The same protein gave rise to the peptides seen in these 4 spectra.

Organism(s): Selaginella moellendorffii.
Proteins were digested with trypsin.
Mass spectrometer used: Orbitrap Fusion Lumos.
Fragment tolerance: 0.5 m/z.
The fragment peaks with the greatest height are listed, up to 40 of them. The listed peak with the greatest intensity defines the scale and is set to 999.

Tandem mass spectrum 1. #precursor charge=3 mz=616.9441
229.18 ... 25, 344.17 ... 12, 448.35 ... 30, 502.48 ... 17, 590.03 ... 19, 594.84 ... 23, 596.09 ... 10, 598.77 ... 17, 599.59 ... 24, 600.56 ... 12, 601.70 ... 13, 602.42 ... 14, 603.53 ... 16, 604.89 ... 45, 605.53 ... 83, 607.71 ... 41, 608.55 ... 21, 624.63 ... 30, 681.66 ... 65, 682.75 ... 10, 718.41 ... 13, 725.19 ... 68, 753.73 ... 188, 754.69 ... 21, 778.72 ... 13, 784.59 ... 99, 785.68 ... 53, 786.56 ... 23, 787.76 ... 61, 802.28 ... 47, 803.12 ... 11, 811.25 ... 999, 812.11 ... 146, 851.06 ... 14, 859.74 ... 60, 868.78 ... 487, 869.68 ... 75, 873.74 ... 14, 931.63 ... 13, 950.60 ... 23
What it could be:
1. IDDGSNPSITMDQYHR, 99%
Fragment ions: b2+ (229.18) | y10++ (624.63) | y11++ (681.66) | y12++ (725.19) | y13++ (753.73) | y14++ (811.25) | y15++ (868.78) | y7+ (950.60)

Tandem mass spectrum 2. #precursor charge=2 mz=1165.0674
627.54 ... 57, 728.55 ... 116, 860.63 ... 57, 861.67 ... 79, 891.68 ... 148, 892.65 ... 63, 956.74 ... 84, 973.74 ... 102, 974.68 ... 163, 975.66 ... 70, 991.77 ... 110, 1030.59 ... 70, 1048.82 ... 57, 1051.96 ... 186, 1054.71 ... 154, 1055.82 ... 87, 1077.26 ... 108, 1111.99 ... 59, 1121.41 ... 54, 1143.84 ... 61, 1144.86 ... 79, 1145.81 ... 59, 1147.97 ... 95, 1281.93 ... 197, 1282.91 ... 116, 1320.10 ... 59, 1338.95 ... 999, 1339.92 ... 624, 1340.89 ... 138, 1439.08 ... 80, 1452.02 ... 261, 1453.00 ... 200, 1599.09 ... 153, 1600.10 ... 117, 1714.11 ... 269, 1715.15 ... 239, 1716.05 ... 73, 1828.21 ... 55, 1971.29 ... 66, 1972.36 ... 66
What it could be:
1. NLMGSIDFLGLNYYTSMYVK, 99%
Fragment ions: y5+ (627.54) | y6+ (728.55) | b8-H2O+ (860.63) | b8-NH3+ (861.67) | y7+ (891.68) | y7+ isotope (892.65) | b9-H2O+ (973.74) | b9-NH3+ (974.68) | b9-NH3+ isotope (975.66) | b9+ (991.77) | b10+ (1048.82) | y18++ (1051.96) | y8+ (1054.71) | y8+ isotope (1055.82) | b11-H2O+ (1143.84) | b11-NH3+ (1144.86) | b11-NH3+ isotope (1145.81) | y10+ (1281.93) | y10+ isotope (1282.91) | y11+ (1338.95) | y11+ isotope (1339.92) | b13+ (1439.08) | y12+ (1452.02) | y12+ isotope (1453.00) | y13+ (1599.09) | y13+ isotope (1600.10) | y14+ (1714.11) | y14+ isotope (1715.15) | y17+ (1971.29) | y17+ isotope (1972.36)

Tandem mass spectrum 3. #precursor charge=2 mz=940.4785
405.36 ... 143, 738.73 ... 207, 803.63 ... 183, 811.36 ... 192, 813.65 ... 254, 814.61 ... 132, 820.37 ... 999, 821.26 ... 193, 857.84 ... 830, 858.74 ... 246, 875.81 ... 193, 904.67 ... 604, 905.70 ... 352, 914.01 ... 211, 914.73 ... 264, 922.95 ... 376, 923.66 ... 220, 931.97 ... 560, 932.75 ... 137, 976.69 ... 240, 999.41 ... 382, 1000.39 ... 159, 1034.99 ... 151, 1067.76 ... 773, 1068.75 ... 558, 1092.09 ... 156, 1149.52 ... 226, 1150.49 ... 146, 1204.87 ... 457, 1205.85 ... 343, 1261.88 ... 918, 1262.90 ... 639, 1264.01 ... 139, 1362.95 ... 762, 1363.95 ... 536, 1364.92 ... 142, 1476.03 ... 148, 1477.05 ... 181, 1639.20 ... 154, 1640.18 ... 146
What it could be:
1. IQYLTGHYTNMAQAIR, 99%
Fragment ions: b3+ (405.36) | y13++ (738.73) | y7+ (803.63) | b7+ (813.65) | b7+ isotope (814.61) | y14++ (820.37) | y8+ (904.67) | y8+ isotope (905.70) | prec-H2O++ (931.97) | b8+ (976.69) | y9+ (1067.76) | y9+ isotope (1068.75) | y10+ (1204.87) | y10+ isotope (1205.85) | y11+ (1261.88) | y11+ isotope (1262.90) | y12+ (1362.95) | y12+ isotope (1363.95) | y13+ (1476.03) | y14+ (1639.20) | y14+ isotope (1640.18)

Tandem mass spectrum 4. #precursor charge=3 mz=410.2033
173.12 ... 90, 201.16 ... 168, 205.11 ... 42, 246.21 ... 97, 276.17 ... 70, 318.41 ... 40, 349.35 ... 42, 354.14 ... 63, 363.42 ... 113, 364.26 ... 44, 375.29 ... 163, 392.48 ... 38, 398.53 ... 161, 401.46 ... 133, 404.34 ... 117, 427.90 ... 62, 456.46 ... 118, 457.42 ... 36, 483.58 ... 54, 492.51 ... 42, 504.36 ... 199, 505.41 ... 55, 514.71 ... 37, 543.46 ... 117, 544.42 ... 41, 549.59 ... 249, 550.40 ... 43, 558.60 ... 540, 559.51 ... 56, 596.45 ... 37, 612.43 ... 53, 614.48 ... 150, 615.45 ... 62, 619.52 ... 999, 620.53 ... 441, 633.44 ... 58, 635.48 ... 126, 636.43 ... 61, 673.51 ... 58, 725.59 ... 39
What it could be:
1. LPHFTEEEAR, 99%
Fragment ions: y2+ (246.21) | b6++ (363.42) | y3+ (375.29) | prec-H2O+++ (404.34) | b7++ (427.90) | b8++ (492.51) | y4+ (504.36) | y4+ isotope (505.41) | y9++ (558.60) | b5+ (596.45) | y5+ (633.44) | b6+ (725.59)

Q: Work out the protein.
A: beta-glucosidase (SELMODRAFT_151109, D8RYS2).

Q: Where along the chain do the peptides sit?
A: IDDGSNPSITMDQYHR (75-90), LPHFTEEEAR (303-312), NLMGSIDFLGLNYYTSMYVK (313-332), IQYLTGHYTNMAQAIR (418-433).

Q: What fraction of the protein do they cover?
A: 12%, that is 62 of 519 residues.